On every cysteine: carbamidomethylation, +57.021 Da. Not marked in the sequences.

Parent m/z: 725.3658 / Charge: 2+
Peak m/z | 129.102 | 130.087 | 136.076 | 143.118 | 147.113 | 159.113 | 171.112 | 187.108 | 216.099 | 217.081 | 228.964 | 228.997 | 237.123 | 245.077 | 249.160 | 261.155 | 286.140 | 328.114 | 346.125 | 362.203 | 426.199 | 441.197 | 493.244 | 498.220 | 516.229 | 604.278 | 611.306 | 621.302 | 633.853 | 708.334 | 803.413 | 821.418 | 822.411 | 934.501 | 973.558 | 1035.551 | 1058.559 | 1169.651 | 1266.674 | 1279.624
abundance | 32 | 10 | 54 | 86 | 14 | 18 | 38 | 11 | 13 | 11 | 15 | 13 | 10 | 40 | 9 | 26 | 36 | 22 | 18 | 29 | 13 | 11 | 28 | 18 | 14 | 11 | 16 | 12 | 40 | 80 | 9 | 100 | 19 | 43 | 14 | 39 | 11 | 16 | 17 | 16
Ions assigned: 147.11 = y1 | 261.16 = y2 | 362.20 = y3 | 493.24 = y4 | 621.30 = y5 | 708.33 = y6 | 821.42 = y7 | 934.50 = y8 | 1035.55 = y9 | 1279.62 = y11 | 171.11 = b2 | 286.14 = b3 | 516.23 = b5 | 129.10 = y1-H2O | 130.09 = y1-NH3 | 604.28 = y5-NH3 | 803.41 = y7-H2O | 498.22 = b5-H2O | 611.31 = b6-H2O | 143.12 = a2 | 216.10 = internal-SQ | 217.08 = internal-DE-CO | 245.08 = internal-DE | 328.11 = internal-DET-H2O | 346.13 = internal-DET
Ranked matches:
  GLDETILSQMTNK - 0.99
Calculated monoisotopic mass: 1448.7181 Da
Precursor error: -0.7 ppm
Intensity explained: 74%
Precursor neutral mass: 1448.717 Da
Order taken from the database: G1-L2

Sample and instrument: Conditions of this sample: organism: Metallosphaera javensis; material: whole cells; treatment: none (host monoculture). Digested with trypsin. Instrument: Orbitrap Exploris 480, HCD.